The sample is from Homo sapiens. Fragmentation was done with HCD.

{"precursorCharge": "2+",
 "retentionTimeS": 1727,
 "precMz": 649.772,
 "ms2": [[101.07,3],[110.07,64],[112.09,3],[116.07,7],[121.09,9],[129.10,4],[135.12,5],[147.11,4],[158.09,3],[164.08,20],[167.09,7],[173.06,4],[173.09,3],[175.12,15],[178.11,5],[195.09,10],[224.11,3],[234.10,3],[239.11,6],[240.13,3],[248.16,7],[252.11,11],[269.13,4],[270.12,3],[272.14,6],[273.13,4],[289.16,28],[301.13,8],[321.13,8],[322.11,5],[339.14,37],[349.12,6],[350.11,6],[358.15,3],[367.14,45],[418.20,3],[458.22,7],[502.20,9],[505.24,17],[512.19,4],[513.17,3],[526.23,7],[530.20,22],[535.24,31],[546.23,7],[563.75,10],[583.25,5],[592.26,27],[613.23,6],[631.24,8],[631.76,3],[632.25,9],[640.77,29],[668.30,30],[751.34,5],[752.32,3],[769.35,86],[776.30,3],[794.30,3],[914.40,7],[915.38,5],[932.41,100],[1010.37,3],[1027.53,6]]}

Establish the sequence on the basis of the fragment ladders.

Precursor: m/z 649.772; charge: 2+; neutral mass: 1297.529 Da.

y series (read from the C-terminus; start 19.018, water plus a proton):
y1 175.12: +156.10 = R
y2 289.16: +114.04 = N
y3 418.20: +129.04 = E
y4 505.24: +87.04 = S
y5 668.30: +163.06 = Y
y6 769.35: +101.05 = T
y7 932.41: +163.06 = Y
Remainder from the last y ion to MH+: 366.13 = an open gap

The b ions, taken from the N-terminus, build up from a proton (1.007):
b2 173.06: +172.05 = a gap, perhaps D + G
b4 367.14: +194.08 = a gap, perhaps G + H
b5 530.20: +163.06 = Y
b7 794.30: +264.10 = a gap, perhaps T + Y

Partial sequence: [172.05][194.08]YTYSENR.

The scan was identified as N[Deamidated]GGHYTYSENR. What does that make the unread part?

N[Deamidated]G weighs 172.048, for the gap of 172.05.
GH weighs 194.080, for the gap of 194.08.
Whole peptide: calculated 1297.532 Da, measured 1297.529.

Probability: 0.99
Assigned peaks: 175.12 (y1), 289.16 (y2), 418.20 (y3), 505.24 (y4), 668.30 (y5), 769.35 (y6), 932.41 (y7), 535.24 (y8(2+)), 563.75 (y9(2+)), 592.26 (y10(2+)), 173.06 (b2), 367.14 (b4), 530.20 (b5), 794.30 (b7), 158.09 (y1-NH3), 272.14 (y2-NH3), 751.34 (y6-H2O), 752.32 (y6-NH3), 914.40 (y7-H2O), 915.38 (y7-NH3), 526.23 (y8-H2O(2+)), 583.25 (y10-H2O(2+)), 349.12 (b4-H2O), 350.11 (b4-NH3), 512.19 (b5-H2O), 513.17 (b5-NH3), 613.23 (b6-H2O), 776.30 (b7-H2O), 339.14 (a4), 502.20 (a5), 640.77 (precursor-H2O(2+)), 167.09 (internal GH-CO), 195.09 (internal GH), 252.11 (internal GGH), 273.13 (internal HY-CO), 301.13 (internal HY), 358.15 (internal GHY), 110.07 (H immonium), 112.09 (R-NH3 immonium)